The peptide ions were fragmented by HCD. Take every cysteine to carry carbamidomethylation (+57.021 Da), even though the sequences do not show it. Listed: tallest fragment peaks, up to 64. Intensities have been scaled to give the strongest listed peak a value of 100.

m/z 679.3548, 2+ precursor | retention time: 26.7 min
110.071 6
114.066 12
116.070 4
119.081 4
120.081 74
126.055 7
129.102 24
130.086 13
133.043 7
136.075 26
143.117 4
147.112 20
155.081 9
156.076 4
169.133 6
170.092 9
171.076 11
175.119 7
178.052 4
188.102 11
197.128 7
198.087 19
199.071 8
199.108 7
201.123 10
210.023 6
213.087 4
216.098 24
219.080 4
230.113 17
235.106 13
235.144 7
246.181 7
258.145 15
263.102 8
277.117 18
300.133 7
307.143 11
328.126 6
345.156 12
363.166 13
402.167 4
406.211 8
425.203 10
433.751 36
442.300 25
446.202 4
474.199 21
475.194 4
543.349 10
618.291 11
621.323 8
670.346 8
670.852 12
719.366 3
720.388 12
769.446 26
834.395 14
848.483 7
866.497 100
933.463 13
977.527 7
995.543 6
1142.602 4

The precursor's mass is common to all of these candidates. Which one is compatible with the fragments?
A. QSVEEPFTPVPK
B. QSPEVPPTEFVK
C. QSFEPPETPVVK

Candidate C.

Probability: 99%
Interpreted peaks: 147.112 (y_1+ +K) | 246.181 (y_2+ +V) | 442.300 (y_4+ +PV) | 543.349 (y_5+ +T) | 769.446 (y_7+ +PE) | 866.497 (y_8+ +P) | 433.751 (y_8++) | 995.543 (y_9+ +E) | 1142.602 (y_10+ +F) | 216.098 (b_2+ +QS) | 363.166 (b_3+ +F) | 129.102 (y_1-H2O+) | 130.086 (y_1-NH3+) | 848.483 (y_8-H2O+) | 977.527 (y_9-H2O+) | 198.087 (b_2-H2O+) | 199.071 (b_2-NH3+) | 345.156 (b_3-H2O+) | 474.199 (b_4-H2O+) | 188.102 (a_2+) | 670.346 (prec-H2O++) | 169.133 (internal PV-CO) | 197.128 (internal PV) | 199.108 (internal TP) | 235.106 (internal SF) | 277.117 (internal FE) | 425.203 (internal PPET) | 621.323 (internal PPETPV) | 120.081 (imm(F)) | 670.852 (prec-H2O++ 13C)